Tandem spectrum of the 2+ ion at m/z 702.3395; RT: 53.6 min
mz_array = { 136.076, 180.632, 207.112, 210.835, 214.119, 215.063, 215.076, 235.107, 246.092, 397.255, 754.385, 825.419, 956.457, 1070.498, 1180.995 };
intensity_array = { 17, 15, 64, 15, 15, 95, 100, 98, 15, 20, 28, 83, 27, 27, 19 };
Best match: YAVNMAGGQDHLK
Certainty: 99%
Could also be: n/a
Mods: none | Bond coverage: 6 of 12
Matched peaks: 235.107 (b2), 825.419 (y8), 207.112 (a2), 754.385 (y7), 1070.498 (y10), 956.457 (y9), 397.255 (y3), 136.076 (imm(Y)), 214.119 (int VN), 246.092 (int NM)

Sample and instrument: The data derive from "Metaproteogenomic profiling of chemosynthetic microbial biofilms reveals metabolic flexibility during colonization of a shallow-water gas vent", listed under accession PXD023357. Conditions of this sample: organism: microbial mat metagenome (Epsilon- and Gammaproteobacteria); material: filamentous microbial biofilm; setting: shallow-water marine gas vent, about 3 m depth; extract: total protein, Laemmli buffer and urea, in-gel trypsin digest; method: label-free nanoLC-MS/MS, C18, Q Exactive HF, data-dependent acquisition. Proteins were proteolysed with trypsin.